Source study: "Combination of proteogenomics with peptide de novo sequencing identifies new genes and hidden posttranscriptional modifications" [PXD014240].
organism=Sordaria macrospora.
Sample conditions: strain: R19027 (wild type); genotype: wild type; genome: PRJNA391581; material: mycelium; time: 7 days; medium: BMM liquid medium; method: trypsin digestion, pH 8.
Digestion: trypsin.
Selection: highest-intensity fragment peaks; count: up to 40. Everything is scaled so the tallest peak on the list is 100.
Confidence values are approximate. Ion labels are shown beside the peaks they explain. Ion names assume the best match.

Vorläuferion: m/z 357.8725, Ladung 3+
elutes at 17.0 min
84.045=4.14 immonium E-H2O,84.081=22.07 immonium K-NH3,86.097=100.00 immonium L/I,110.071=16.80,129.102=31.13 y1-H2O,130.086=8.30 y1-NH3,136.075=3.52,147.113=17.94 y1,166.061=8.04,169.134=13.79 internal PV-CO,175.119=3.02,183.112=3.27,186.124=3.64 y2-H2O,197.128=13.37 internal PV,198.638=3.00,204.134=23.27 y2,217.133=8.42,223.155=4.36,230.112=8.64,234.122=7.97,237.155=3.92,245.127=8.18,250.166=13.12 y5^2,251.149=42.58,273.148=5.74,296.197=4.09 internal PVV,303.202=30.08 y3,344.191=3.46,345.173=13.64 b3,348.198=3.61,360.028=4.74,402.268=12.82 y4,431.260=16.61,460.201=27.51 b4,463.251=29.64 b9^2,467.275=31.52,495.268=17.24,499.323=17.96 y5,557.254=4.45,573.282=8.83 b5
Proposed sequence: SKEDIPVVGK
Probability correct: 99%
Mods: none
Molecular formula: C47H82N12O16
Precursor error: -1.4 ppm
Cleavages seen: 7 of 9
Source protein: Mannosyltransferase (SMACR_05174, A0A8S8ZV15)
Residues: 521-530
Observed mass: 1070.596 Da